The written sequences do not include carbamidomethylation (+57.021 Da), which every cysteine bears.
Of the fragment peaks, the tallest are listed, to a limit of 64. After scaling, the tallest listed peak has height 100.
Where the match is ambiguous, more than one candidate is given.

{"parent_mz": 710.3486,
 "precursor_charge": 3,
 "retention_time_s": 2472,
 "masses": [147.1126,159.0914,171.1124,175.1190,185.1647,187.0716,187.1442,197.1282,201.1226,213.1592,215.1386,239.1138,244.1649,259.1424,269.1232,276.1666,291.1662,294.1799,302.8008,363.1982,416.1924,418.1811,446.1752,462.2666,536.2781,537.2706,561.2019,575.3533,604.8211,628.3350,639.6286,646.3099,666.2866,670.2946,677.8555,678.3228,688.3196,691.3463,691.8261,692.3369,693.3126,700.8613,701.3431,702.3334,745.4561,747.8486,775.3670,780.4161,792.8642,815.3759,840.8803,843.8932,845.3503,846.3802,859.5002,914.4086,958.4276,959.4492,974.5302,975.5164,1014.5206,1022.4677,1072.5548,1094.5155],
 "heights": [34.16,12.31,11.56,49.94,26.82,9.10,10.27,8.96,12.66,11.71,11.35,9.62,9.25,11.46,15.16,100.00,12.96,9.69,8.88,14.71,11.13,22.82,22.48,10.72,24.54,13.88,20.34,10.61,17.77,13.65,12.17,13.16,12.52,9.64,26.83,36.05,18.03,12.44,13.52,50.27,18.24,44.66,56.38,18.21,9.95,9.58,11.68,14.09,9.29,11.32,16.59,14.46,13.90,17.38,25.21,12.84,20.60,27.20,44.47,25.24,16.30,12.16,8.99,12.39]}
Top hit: IVETHNEEYPHTFQISGK, fairly high, 90%
PTMs: none | Theoretical neutral mass: 2128.0225 Da | Matched intensity: 13% | Bonds covered: 7 of 17 | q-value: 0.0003 | Protein match: FYVE, RhoGEF and PH domain-containing protein 4 (Fgd4, Q91ZT5) | Location: 478-495 | Protein's organism: Mus musculus | Precursor neutral mass: 2128.024 Da
Assignments:
147.1126 y1
185.1647 a2
213.1592 b2
291.1662 y3
639.6286 y16³⁺
775.3670 y13²⁺
780.4161 y7
843.8932 y14²⁺
1014.5206 y9

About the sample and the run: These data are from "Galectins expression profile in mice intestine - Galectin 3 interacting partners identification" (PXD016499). The sample was sourced from Mus musculus. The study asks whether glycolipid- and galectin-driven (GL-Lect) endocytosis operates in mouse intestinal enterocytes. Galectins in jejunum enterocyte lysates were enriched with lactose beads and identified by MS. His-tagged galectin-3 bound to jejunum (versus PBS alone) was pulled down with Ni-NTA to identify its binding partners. Recorded for this sample: strain: C57BL/6; material: jejunum enterocytes. Proteins were cut into peptides with trypsin. Fragmentation was carried out by HCD.